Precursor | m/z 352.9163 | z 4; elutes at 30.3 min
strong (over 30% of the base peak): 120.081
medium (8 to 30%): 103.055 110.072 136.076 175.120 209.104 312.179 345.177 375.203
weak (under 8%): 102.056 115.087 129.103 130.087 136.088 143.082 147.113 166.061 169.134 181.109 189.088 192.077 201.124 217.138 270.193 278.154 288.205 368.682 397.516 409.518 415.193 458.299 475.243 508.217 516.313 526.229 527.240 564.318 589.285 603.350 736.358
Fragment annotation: 120.081: imm. F, 110.072: imm. H, 209.104: int. AH, 175.120: y(1), 136.076: imm. Y, 312.179: y(2), 475.243: y(3), 589.285: y(4), 181.109: int. AH-CO, 736.358: y(5), 189.088: int. TS, 102.056: imm. E, 527.240: y(8)++, 397.516: y(9)+++, 368.682: y(5)++
Best candidate: FAHTSEFNYHR [99%]
Precursor error: +2.9 ppm | Matched intensity: 67% | From protein: Zinc finger and BTB domain-containing protein 39 (ZBTB39, O15060) | Location: 614-624 | Species: Homo sapiens

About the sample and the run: Source species: Homo sapiens. The sample: treatment: SP1 motif DNA; method: label-free; reduction/alkylation: TCEP and MMTS. Enzymatic digestion was performed using trypsin. Fragmentation type: HCD.